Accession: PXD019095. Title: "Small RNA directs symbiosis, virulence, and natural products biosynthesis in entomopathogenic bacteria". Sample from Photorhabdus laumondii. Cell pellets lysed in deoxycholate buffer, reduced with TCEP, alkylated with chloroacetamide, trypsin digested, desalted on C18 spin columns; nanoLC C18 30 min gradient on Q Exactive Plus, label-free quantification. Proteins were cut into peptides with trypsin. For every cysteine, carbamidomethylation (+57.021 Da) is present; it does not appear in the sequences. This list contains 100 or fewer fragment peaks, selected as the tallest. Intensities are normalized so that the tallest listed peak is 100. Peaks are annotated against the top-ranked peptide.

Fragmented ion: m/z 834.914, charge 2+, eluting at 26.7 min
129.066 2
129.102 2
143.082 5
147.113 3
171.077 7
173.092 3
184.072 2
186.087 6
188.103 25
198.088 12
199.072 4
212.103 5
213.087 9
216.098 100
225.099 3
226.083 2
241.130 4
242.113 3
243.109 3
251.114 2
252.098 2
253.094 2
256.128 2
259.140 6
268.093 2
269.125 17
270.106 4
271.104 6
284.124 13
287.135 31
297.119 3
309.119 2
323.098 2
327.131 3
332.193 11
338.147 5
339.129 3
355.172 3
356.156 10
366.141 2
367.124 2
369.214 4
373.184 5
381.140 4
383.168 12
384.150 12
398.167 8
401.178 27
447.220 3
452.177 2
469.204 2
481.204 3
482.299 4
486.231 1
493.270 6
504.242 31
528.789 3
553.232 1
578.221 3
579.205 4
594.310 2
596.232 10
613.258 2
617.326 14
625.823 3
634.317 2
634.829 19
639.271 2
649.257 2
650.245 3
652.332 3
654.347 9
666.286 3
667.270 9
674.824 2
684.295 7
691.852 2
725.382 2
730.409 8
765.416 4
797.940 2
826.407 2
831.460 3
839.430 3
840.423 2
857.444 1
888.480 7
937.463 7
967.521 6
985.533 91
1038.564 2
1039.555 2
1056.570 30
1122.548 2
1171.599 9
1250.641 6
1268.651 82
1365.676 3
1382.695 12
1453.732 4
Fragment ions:
- b2, 216.098
- y10, 985.533
- y13, 1268.651
- y5, 504.242
- b3, 287.135
- y11, 1056.570
- b4, 401.178
- a2, 188.103
- y13++, 634.829
- b3-H2O, 269.125
- y6, 617.326
- int PDA, 284.124
- b4-NH3, 384.150
- b2-H2O, 198.088
- b4-H2O, 383.168
- y14, 1382.695
- y3, 332.193
- b6-NH3, 596.232
- b7-NH3, 667.270
- y12, 1171.599
- int PD, 213.087
- y7, 730.409
- int ANPD, 398.167
- y9, 888.480
- b7, 684.295
- a3, 259.140
- y13-H2O, 1250.641
- int AN, 186.087
- y10-H2O, 967.521
- y10++, 493.270
- a4, 373.184
- int NP, 212.103
- b3-NH3, 270.106
- int PGTLI, 482.299
- y15, 1453.732
- b2-NH3, 199.072
- int PGTL, 369.214
- y8, 831.460
- y1, 147.113
- int NPD, 327.131
- y4, 447.220
- b7-H2O, 666.286
- b5-NH3, 481.204
- y14-NH3, 1365.676
- int TA, 173.092
- y13-H2O++, 625.823
- y11++, 528.789
- y14++, 691.852
- y1-H2O, 129.102
- y11-H2O, 1038.564
- p-NH3++, 826.407
- b6, 613.258
- int PGT, 256.128
- y11-H2O iso1, 1039.555
- y5-H2O, 486.231
Assignment: NTANPDAPGTLIGDGQK
ID confidence: near certain
Next best: none found
Mods: none; Chemical formula: C69H113N21O27; Explained intensity: 84%; Organism: Photorhabdus laumondii; Order taken from the database: N1-T2, G15-Q16